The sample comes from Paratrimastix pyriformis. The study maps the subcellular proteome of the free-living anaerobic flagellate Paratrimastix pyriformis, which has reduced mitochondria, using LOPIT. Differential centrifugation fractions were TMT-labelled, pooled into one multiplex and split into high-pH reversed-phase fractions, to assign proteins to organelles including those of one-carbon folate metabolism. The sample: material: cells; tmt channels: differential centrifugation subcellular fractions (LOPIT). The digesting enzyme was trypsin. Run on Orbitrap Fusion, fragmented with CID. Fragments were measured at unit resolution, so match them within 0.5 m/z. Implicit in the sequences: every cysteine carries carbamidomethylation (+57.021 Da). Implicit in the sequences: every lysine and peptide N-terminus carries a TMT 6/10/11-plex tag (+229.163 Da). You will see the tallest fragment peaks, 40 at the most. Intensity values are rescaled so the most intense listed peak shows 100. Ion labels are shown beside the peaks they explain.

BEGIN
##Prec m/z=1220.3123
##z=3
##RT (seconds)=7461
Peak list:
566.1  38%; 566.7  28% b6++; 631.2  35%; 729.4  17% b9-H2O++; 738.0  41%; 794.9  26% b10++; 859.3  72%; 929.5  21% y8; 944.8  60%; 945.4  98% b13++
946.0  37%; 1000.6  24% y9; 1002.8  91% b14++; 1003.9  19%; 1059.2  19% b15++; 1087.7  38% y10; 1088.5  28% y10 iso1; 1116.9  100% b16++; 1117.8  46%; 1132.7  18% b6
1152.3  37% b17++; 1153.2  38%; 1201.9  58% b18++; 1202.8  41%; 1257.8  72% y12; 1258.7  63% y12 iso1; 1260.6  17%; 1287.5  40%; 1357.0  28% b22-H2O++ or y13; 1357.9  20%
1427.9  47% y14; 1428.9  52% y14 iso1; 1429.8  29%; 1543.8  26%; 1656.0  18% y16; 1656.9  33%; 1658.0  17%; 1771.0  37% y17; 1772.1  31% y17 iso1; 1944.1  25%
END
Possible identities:
  SEN[Deamidated]VKDEITIEGNDIDAVGLSAAQVQQISR | 0.40
  SENVKDEITIEGN[Deamidated]DIDAVGLSAAQVQQISR | 0.35
Observed mass: 3657.915 Da